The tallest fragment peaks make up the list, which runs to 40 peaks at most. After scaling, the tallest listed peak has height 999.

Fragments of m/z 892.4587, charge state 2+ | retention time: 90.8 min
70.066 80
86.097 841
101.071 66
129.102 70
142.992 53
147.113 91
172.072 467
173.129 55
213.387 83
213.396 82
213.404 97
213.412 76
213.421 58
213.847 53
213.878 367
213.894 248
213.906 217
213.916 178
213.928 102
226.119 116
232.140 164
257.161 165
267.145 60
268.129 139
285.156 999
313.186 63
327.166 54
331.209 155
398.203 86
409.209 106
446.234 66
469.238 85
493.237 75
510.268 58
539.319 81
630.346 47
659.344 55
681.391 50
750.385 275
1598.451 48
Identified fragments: 232.14 [y2] | 331.21 [y3] | 446.23 [y4] | 659.34 [y7] | 750.39 [y16^2] | 172.07 [b2] | 285.16 [b3] | 510.27 [b6] | 267.15 [b3-18] | 268.13 [b3-17] | 493.24 [b6-17] | 257.16 [a3] | 226.12 [int. PGA] | 327.17 [int. PGAT] | 398.20 [int. PGATA] | 469.24 [int. PGATAA] | 70.07 [imm(P)] | 86.10 [imm(L/I)]
ID: NGLPGATAALVC(cam)GGVDVGR (very likely, 90%)
Chemical formula: C74H126N24O25S
Theoretical neutral mass: 1782.9047 Da
Protein: aldehyde dehydrogenase (NAD(+)) (CNAG_00735, J9VME7)
Protein positions: 267-285
Species: Cryptococcus neoformans

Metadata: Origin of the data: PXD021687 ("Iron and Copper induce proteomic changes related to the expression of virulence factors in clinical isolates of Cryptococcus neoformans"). Sample source (organism): Cryptococcus neoformans VNI. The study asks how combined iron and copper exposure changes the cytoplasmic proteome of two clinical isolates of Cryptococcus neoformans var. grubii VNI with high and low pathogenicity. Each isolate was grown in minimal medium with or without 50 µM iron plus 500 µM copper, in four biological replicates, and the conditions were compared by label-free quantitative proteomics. Conditions of this sample: strain: clinical isolate 2807 (VNI); material: cytoplasmic protein extract of yeast cells; medium: minimal medium. The sample was digested using trypsin. Acquisition was done on Q Exactive HF.